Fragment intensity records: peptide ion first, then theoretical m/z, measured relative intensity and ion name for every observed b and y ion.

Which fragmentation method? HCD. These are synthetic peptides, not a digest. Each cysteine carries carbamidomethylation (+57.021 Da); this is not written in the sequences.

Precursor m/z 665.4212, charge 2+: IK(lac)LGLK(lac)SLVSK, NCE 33
147.113 14 y1
234.145 33 y2
314.207 100 b2
333.213 12 y3
427.292 11 b3
446.297 11 y4
452.279 4 y8^2
484.313 8 b4
533.329 18 y5
733.445 7 y6
903.551 23 y8
1016.635 19 y9

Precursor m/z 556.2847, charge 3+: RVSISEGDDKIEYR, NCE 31
172.108 2 b3^2
175.119 98 y1
234.116 2 y3^2
290.658 6 y4^2
338.182 61 y2
343.209 16 b3
354.706 41 y5^2
365.198 5 b7^2
412.219 48 y6^2
456.293 28 b4
467.225 64 y3
469.733 19 y7^2
498.243 30 y8^2
543.325 41 b5
562.765 3 y9^2
580.309 90 y4
600.815 35 b11^2
606.281 12 y10^2
665.336 12 b12^2
672.367 36 b6
706.339 3 y12^2
708.404 11 y5
729.389 12 b7
823.431 100 y6
844.416 65 b8
938.458 11 y7
959.443 47 b9
995.479 17 y8
1087.538 2 b10
1124.522 2 y9
1211.554 6 y10

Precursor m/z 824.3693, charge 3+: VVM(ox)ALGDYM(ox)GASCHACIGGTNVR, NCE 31
175.119 32 y1
199.144 48 b2
274.187 8 y2
346.180 100 b3
388.230 6 y3
417.217 87 b4
489.278 2 y4
530.301 10 b5
542.769 2 y10^2
546.299 19 y5
603.321 72 y6
716.405 23 y7
878.352 2 b16^2
942.893 26 y17^2
963.404 2 b18^2
991.915 6 b19^2
1012.448 2 b9
1069.469 2 b10
1099.460 2 b21^2
1148.995 4 b22^2
1186.516 1 y22^2
1227.538 3 b12

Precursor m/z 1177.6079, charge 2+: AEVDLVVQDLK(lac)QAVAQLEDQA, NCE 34
201.087 66 b2
218.114 17 y2
300.155 27 b3
333.140 16 y3
415.182 19 b4
528.266 61 b5
627.335 100 b6
726.403 33 b7

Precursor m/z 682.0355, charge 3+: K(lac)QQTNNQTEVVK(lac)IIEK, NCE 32
147.113 35 y1
276.155 11 y2
329.182 10 b2
389.239 8 y3
393.691 21 b6^2
401.258 2 y6^2
457.241 10 b3
457.720 11 b7^2
502.324 15 y4
508.244 11 b8^2
558.288 3 b4
622.299 100 b10^2
672.331 23 b5
702.440 28 y5
786.374 4 b6
801.508 38 y6
900.576 6 y7
914.433 2 b7
1015.480 1 b8
1029.619 17 y8
1130.667 9 y9

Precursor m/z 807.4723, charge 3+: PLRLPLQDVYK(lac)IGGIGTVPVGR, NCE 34
175.119 13 y1
211.144 5 b2
232.140 4 y2
331.209 2 y3
367.245 5 b3
409.766 2 b7^2
428.256 27 y9^2
428.262 27 y4
467.279 25 b8^2
480.329 5 b4
516.814 6 b9^2
527.330 5 y5
598.345 2 b10^2
613.367 2 y12^2
628.378 8 y6
685.399 43 y7
690.466 4 b6
698.403 10 b11^2
744.433 3 y14^2
798.483 11 y8
811.967 2 b14^2
818.525 7 b7
855.505 28 y9
868.509 2 b15^2
912.526 100 y10
933.552 33 b8
1025.610 39 y11
1032.620 17 b9
1195.683 31 b10
1225.726 10 y12
1388.790 6 y13
1395.799 17 b11
1622.927 2 b14

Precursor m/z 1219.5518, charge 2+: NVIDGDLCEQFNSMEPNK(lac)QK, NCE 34
147.113 7 y1
214.119 44 b2
275.171 7 y2
327.203 15 b3
442.230 4 b4
475.287 15 y3
589.330 4 y4
614.278 9 b6
686.383 100 y5
815.426 13 y6
946.466 6 y7
1033.498 17 y8
1147.541 15 y9
1294.610 9 y10
1551.711 5 y12